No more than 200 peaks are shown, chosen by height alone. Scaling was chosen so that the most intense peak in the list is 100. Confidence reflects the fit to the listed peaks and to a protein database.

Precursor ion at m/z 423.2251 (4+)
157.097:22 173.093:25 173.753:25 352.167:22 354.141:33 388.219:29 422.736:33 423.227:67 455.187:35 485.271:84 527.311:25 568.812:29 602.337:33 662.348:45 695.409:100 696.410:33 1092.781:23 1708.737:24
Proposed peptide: TTDHVPSEKPLPSGPK
Certainty: high, 90%
Modifications: none; Molecular formula: C74H120N20O25; Mass error: -1.2 ppm; Explained intensity: 60%; Bonds covered: 5 of 15; Source protein: TBC domain-containing protein kinase-like protein (Tbck, Q8BM85); Residues: 169-184; Organism: Mus musculus; Observed mass: 1688.871 Da
Explained peaks: y4 388.219, y5 485.271, y7 695.409, y11^2 568.812, b4 455.187, prec^4 423.227, internal-TDH 354.141, y7 iso1 696.410

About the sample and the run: The sample derives from Mus musculus. The protease used was trypsin. Instrument and fragmentation method: Orbitrap Exploris 480, HCD.